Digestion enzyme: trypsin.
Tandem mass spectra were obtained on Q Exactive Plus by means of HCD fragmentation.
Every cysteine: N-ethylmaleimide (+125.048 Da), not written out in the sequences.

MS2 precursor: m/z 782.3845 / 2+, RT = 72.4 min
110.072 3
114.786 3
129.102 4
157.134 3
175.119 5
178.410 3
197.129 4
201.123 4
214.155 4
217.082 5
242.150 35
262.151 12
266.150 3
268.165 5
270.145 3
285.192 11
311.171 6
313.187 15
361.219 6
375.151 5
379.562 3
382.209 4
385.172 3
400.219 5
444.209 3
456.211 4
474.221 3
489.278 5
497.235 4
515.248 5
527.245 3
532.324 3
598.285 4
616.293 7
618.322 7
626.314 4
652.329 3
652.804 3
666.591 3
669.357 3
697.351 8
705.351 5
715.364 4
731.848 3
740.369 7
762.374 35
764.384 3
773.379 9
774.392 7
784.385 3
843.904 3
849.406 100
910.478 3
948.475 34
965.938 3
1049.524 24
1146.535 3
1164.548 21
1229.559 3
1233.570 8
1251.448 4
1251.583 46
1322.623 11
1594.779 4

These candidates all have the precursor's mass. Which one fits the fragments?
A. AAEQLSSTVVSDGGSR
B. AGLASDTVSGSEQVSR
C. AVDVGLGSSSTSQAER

B. Matched b and y fragment ions: 2 for A, 19 for B and 1 for C.

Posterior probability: 0.99
Labelled peaks: {"175.119": "y1", "262.151": "y2", "361.219": "y3", "489.278": "y4", "618.322": "y5", "705.351": "y6", "762.374": "y7", "849.406": "y8", "948.475": "y9", "1049.524": "y10", "1164.548": "y11", "1251.583": "y12", "1322.623": "y13", "242.150": "b3", "313.187": "b4", "400.219": "b5", "515.248": "b6", "616.293": "b7", "715.364": "b8", "1146.535": "y11-H2O", "1233.570": "y12-H2O", "652.804": "y13-H2O^2", "382.209": "b5-H2O", "497.235": "b6-H2O", "598.285": "b7-H2O", "697.351": "b8-H2O", "784.385": "b9-H2O", "214.155": "a3", "285.192": "a4", "773.379": "precursor-H2O^2", "201.123": "TV internal", "217.082": "DT internal", "375.151": "ASDT internal", "444.209": "SEQV internal"}